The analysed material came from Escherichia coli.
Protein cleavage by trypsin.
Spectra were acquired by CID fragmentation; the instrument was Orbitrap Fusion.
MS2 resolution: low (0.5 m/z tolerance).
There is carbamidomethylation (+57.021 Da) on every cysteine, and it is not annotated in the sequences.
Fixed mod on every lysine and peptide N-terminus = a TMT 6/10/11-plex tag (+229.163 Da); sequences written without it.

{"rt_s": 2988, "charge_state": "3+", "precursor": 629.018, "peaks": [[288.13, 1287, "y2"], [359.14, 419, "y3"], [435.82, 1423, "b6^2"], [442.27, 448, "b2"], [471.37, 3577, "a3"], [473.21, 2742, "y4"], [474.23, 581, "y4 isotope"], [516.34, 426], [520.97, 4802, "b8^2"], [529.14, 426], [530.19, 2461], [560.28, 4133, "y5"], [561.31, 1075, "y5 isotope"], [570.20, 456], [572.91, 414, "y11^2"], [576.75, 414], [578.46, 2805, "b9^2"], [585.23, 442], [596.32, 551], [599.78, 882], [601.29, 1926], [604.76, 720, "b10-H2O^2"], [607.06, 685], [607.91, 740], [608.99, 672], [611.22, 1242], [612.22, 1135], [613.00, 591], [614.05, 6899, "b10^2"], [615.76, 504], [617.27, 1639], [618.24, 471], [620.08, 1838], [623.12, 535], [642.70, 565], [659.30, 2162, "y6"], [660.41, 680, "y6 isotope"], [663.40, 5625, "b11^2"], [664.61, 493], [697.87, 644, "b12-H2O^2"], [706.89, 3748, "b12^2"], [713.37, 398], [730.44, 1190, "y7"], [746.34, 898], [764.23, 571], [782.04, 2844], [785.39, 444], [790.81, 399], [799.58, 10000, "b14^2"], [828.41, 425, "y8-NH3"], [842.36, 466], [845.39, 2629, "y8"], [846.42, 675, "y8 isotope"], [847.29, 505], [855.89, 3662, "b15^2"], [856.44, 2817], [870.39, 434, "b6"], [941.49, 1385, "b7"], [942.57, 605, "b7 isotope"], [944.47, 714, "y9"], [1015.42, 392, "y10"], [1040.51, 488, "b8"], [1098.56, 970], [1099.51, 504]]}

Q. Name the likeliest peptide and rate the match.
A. VIGQNEAVDAVSNAIR
Est. probability: 99%

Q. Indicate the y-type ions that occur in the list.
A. y2, y3, y4, y5, y6, y7, y8, y9, y10 and y11.